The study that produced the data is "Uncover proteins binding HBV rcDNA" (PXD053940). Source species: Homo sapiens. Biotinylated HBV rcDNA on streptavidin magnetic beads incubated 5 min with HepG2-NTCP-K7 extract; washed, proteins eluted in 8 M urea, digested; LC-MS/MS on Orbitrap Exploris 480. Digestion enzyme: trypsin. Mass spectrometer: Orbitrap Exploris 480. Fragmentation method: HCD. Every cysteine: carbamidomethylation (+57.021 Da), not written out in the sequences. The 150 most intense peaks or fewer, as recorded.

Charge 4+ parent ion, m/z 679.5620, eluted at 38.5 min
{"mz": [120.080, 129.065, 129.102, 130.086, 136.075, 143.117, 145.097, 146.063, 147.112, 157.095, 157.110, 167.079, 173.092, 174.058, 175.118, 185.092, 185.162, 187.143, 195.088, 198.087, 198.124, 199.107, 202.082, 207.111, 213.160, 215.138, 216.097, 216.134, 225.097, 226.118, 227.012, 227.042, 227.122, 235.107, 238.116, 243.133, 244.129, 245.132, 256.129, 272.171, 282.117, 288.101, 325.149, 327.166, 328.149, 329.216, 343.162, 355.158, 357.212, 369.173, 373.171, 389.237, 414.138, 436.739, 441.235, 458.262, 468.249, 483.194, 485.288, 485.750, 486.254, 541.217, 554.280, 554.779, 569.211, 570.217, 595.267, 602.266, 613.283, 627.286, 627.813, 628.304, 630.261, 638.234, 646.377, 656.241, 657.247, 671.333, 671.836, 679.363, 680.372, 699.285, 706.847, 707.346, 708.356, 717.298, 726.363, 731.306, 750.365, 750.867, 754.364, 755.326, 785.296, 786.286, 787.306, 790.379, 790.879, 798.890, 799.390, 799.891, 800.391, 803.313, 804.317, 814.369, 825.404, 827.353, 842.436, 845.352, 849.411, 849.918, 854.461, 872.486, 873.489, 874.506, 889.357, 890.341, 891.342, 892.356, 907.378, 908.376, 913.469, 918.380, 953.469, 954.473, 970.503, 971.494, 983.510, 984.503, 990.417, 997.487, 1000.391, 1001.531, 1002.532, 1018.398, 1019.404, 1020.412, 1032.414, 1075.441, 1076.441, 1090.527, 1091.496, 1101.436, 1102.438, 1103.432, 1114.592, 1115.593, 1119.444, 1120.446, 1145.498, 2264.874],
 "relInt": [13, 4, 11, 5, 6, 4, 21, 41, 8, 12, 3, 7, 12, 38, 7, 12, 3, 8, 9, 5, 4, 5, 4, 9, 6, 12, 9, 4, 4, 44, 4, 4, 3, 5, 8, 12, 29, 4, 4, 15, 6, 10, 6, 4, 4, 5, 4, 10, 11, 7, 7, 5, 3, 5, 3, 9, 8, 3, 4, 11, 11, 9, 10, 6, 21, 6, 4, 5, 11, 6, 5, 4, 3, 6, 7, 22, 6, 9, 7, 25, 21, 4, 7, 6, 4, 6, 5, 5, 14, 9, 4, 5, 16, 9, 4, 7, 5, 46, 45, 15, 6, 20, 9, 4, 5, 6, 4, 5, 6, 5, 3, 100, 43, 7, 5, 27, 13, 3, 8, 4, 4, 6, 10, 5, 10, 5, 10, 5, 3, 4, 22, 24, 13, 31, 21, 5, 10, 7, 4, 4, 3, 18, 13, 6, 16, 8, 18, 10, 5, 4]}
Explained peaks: 175.118 (y1 +R) | 272.171 (y2 +P) | 485.288 (y4 +GR) | 842.436 (y8) | 913.469 (y9 +A) | 970.503 (y10 +G) | 485.750 (y10^2) | 554.280 (y11^2 +H) | 627.813 (y12^2 +F) | 671.333 (y13^2 +S) | 706.847 (y14^2 +A) | 750.365 (y15^2 +S) | 798.890 (y16^2 +P) | 849.411 (y17^2 +T) | 174.058 (b1 +[Acetyl]-M) | 288.101 (b2 +N) | 569.211 (b5 +SGH) | 656.241 (b6 +S) | 803.313 (b7 +F) | 890.341 (b8 +S) | 1018.398 (b9 +Q) | 1119.444 (b10 +T) | 731.306 (b14^2) | 825.404 (y8-NH3) | 953.469 (y10-NH3) | 1090.527 (y11-NH3) | 790.379 (y16-NH3^2) | 414.138 (b4-H2O) | 638.234 (b6-H2O) | 785.296 (b7-H2O) | 786.286 (b7-NH3) | 1000.391 (b9-H2O) | 1101.436 (b10-H2O) | 146.063 (a1) | 541.217 (a5) | 129.065 (GA internal) | 157.095 (PS-CO internal) | 167.079 (PS-H2O internal) | 185.092 (PS internal) | 195.088 (GH internal) | 198.087 (SQ-H2O internal) | 199.107 (TP internal) | 202.082 (NS internal) | 207.111 (SF-CO internal) | 216.097 (SQ internal) | 225.097 (HS internal) | 235.107 (SF internal) | 238.116 (PSA-H2O internal) | 256.129 (PSA internal) | 282.117 (SGH internal) | 327.166 (QTP internal) | 343.162 (PSAS internal) | 627.286 (PSASFH internal) | 120.080 (imm F) | 554.779 (y11^2 iso1) | 570.217 (b5 iso1) | 657.247 (b6 iso1) | 671.836 (y13^2 iso1) | 707.346 (y14^2 iso1) | 750.867 (y15^2 iso1) | 790.879 (y16-NH3^2 iso1) | 799.390 (y16^2 iso1) | 799.891 (y16^2 iso2) | 800.391 (y16^2 iso3) | 804.317 (b7 iso1) | 849.918 (y17^2 iso1) | 891.342 (b8 iso1) | 954.473 (y10-NH3 iso1) | 1019.404 (b9 iso1) | 1020.412 (b9 iso2) | 1102.438 (b10-H2O iso1) | 1103.432 (b10-H2O iso2) | 1120.446 (b10 iso1)
Likeliest peptide: [Acetyl]-MNSGHSFSQTPSASFHGAGGGWGRPR (0.99)
Calculated monoisotopic mass: 2714.2157 Da
Matched intensity: 53%
Cleavages seen: 19 of 25
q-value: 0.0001
Taxon: Homo sapiens
Residues the ladder does not order: S3-H5, G19-W22, G23-R24
Another precursor seems to contribute: GSVLEPEGTVEIK (2+, m/z 679.36): 147.112 (y1) | 244.129 (b3) | 357.212 (b4) | 389.237 (y3) | 486.254 (b5) | 646.377 (y6) | 1114.592 (y10)